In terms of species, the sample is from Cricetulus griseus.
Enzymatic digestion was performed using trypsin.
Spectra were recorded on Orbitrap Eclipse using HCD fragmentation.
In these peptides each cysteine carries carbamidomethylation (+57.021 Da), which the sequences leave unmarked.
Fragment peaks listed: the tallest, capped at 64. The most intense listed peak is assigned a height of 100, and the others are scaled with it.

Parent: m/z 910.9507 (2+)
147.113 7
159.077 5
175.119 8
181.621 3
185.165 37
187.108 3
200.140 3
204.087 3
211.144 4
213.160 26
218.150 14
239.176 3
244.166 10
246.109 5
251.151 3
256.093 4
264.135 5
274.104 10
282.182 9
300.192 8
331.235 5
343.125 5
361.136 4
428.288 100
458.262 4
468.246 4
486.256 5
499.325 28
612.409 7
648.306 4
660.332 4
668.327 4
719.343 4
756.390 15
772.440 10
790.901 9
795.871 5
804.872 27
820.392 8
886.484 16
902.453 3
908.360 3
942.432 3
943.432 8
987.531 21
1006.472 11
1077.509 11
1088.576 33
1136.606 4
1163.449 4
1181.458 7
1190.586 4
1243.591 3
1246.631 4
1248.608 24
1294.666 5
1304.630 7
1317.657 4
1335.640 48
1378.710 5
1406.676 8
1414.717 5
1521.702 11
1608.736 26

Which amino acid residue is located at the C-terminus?
Lysine, K.

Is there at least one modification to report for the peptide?
No, none.

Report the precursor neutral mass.
It is 1819.887 Da, since (m/z − 1.00728) × 2 gives that value.

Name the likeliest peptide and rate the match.
IVSNASCTTDCLAPLAK
P(correct): 99%

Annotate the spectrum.
147.113: y(1); 218.150: y(2); 331.235: y(3); 428.288: y(4); 499.325: y(5); 612.409: y(6); 772.440: y(7); 1521.702: y(14); 1608.736: y(15); 804.872: y(15)²⁺; 213.160: b(2); 300.192: b(3); 200.140: y(2)-H2O; 795.871: y(15)-H2O²⁺; 282.182: b(3)-H2O; 468.246: b(5)-NH3; 185.165: a(2); 159.077: int AS; 187.108: int VS; 211.144: int PL
Another precursor seems to contribute: VETSVNLAWTAGSNNTR (2+, m/z 910.45): 175.119: y(1); 648.306: y(6); 719.343: y(7); 820.392: y(8); 1006.472: y(9); 1077.509: y(10); 1190.586: y(11); 1304.630: y(12)